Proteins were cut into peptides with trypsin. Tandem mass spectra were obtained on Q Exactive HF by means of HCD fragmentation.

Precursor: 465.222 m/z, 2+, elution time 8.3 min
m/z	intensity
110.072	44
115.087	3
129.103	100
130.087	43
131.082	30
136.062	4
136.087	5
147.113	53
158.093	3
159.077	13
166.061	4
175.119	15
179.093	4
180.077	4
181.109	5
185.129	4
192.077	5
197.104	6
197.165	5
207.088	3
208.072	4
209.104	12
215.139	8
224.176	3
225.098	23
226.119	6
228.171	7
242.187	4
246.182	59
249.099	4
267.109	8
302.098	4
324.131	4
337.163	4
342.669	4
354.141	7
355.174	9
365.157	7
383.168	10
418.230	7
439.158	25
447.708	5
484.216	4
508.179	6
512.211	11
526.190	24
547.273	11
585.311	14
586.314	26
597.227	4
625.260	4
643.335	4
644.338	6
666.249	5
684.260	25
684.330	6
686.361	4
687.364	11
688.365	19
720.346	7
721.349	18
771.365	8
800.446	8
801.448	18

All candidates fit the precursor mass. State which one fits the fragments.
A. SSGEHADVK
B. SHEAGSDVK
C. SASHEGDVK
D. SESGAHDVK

SASHEGDVK, candidate C.

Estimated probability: 0.99
Peak annotations:
immonium H	110.072
y1-H2O	129.103
y1-NH3	130.087
a2	131.082
y1	147.113
b2	159.077
int(SH-CO)	197.104
int(SH-H2O)	207.088
int(SH)	225.098
y2-H2O	228.171
y2	246.182
int(HE-H2O)	249.099
int(HE)	267.109
int(EGD)	302.098
int(HEG)	324.131
y6++	342.669
int(SHE)	354.141
a4	355.174
b4-H2O	365.157
b4	383.168
y4	418.230
int(HEGD)	439.158
a5	484.216
b5	512.211
y5	547.273
b7-H2O	666.249
b7	684.260
y6	684.330
y7	771.365